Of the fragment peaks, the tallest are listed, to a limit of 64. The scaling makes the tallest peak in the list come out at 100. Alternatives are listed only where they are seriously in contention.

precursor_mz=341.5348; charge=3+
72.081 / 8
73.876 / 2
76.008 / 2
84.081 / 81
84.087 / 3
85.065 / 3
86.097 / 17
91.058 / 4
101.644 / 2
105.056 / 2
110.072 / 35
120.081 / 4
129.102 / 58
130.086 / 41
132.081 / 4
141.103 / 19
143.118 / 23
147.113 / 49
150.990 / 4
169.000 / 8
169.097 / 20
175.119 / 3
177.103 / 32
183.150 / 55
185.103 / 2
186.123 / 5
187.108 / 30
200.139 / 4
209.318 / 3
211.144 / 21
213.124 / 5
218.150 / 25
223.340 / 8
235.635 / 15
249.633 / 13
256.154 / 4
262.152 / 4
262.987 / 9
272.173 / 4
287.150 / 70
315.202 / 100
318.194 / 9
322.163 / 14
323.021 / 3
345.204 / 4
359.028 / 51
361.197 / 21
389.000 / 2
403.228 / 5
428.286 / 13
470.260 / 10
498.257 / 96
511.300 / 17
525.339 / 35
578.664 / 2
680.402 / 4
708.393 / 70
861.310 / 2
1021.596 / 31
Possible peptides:
1. [+57.0215]-FRHPLPAK [0.60]
2. FRH[+57.0215]PLPAK [0.10]
The peaks do not settle the modification site.
Neutral mass: 1021.583 Da
Peak annotations, assuming the first:
72.081 / 8 (?)
73.876 / 2 (?)
76.008 / 2 (?)
84.081 / 81 (K-NH3 immonium)
84.087 / 3 (?)
85.065 / 3 (?)
86.097 / 17 (L/I immonium)
91.058 / 4 (?)
101.644 / 2 (?)
105.056 / 2 (?)
110.072 / 35 (H immonium)
120.081 / 4 (F immonium)
129.102 / 58 (y(1)-H2O)
130.086 / 41 (y(1)-NH3)
132.081 / 4 (?)
141.103 / 19 (int(PA-CO))
143.118 / 23 (?)
147.113 / 49 (y(1))
150.990 / 4 (?)
169.000 / 8 (?)
169.097 / 20 (int(PA))
175.119 / 3 (?)
177.103 / 32 (a(1))
183.150 / 55 (int(PL-CO))
185.103 / 2 (?)
186.123 / 5 (?)
187.108 / 30 (?)
200.139 / 4 (y(2)-H2O)
209.318 / 3 (?)
211.144 / 21 (int(PL))
213.124 / 5 (?)
218.150 / 25 (y(2))
223.340 / 8 (?)
235.635 / 15 (?)
249.633 / 13 (b(3)++)
256.154 / 4 (?)
262.152 / 4 (?)
262.987 / 9 (?)
272.173 / 4 (?)
287.150 / 70 (?)
315.202 / 100 (y(3))
318.194 / 9 (?)
322.163 / 14 (?)
323.021 / 3 (?)
345.204 / 4 (?)
359.028 / 51 (?)
361.197 / 21 (b(2))
389.000 / 2 (?)
403.228 / 5 (b(6)++)
428.286 / 13 (y(4))
470.260 / 10 (a(3))
498.257 / 96 (b(3))
511.300 / 17 (?)
525.339 / 35 (y(5))
578.664 / 2 (?)
680.402 / 4 (a(5))
708.393 / 70 (b(5))
861.310 / 2 (?)
1021.596 / 31 (?)

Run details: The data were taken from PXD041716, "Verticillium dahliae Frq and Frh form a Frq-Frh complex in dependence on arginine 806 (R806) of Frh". organism=Verticillium dahliae JR2. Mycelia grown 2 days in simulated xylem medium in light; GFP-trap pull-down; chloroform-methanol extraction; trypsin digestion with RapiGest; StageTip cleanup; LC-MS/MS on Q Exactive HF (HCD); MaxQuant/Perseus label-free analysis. Recorded for this sample: strain: JR2; material: mycelium; medium: simulated xylem medium; time: 2 days; extract: GFP pull-down eluate. Digested with trypsin. The mass spectrometer was Q Exactive HF. Peaks come from MaxQuant's processed lists, in which most multiply charged fragments are given as 1+.